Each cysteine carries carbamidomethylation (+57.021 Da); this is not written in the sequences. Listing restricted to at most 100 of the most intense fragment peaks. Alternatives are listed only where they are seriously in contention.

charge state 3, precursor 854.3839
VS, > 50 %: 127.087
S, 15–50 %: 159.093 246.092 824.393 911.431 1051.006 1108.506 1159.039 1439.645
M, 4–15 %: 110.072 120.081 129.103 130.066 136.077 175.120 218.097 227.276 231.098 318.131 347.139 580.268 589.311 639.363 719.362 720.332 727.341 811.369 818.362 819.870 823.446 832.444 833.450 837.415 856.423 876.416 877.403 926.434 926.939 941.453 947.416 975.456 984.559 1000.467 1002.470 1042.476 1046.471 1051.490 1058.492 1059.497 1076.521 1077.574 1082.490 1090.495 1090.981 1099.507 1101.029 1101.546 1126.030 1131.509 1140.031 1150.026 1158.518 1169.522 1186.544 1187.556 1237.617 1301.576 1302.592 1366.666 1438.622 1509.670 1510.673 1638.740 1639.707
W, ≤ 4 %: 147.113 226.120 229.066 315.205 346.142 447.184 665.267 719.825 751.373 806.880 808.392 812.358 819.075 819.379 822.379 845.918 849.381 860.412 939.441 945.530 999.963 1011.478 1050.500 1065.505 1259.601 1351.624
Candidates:
  (carb)-AMTDTFTLQAHDQFSPFSSSSGR (confidence 75%)
What each peak is: imm H (110.072); imm F (120.081); y1 (175.120); a2 (218.097); b2 (246.092); internal-TDT (318.131); b3 (347.139); y6 (580.268); y13^2 (719.825); y7 (727.341); y15^2 (819.379); y8 (824.393); y9 (911.431); y17^2 (926.434); y17^2 M+1 (926.939); y18^2 (999.963); y19^2 (1050.500); y10 (1058.492); y10 M+1 (1059.497); y20-NH3^2 (1099.507); y21-NH3^2 (1150.026); y21^2 (1158.518); y11-NH3 (1169.522); y11 (1186.544); y12 (1301.576); y13 (1438.622); y14 (1509.670); y14 M+1 (1510.673)

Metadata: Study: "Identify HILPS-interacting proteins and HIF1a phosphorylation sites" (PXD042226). The sample originates from Homo sapiens. Recorded for this sample: material: RNA pull-down eluate; treatment: bait: biotinylated sense HILPS RNA. enzyme=trypsin. Note that the data were acquired on Q Exactive with HCD fragmentation.